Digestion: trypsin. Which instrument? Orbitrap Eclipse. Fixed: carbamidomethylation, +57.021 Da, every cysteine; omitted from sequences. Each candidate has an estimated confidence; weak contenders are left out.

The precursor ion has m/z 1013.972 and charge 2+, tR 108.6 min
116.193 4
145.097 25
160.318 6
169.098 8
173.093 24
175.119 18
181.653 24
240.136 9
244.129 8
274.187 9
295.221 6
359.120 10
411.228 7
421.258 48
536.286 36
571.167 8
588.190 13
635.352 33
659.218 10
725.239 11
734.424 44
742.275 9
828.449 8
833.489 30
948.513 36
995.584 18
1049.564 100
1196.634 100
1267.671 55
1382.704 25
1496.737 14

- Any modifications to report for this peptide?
  No.

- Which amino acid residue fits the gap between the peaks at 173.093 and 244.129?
  The gap comes to 71.036. The residue that fits is alanine (A), residue mass 71.037.

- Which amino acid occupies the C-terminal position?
  Arginine, R.

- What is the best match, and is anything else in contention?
  TAAGDDNDAFTDVVVDFVR
Estimated confidence: almost certain
Other possibilities: none found

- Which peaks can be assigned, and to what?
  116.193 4 ?
145.097 25 a2
160.318 6 ?
169.098 8 ?
173.093 24 b2
175.119 18 y1
181.653 24 ?
240.136 9 ?
244.129 8 b3
274.187 9 y2
295.221 6 ?
359.120 10 internal AGDD
411.228 7 ?
421.258 48 y3
536.286 36 y4
571.167 8 ?
588.190 13 ?
635.352 33 y5
659.218 10 ?
725.239 11 ?
734.424 44 y6
742.275 9 ?
828.449 8 ?
833.489 30 y7
948.513 36 y8
995.584 18 ?
1049.564 100 y9
1196.634 100 y10
1267.671 55 y11
1382.704 25 y12
1496.737 14 y13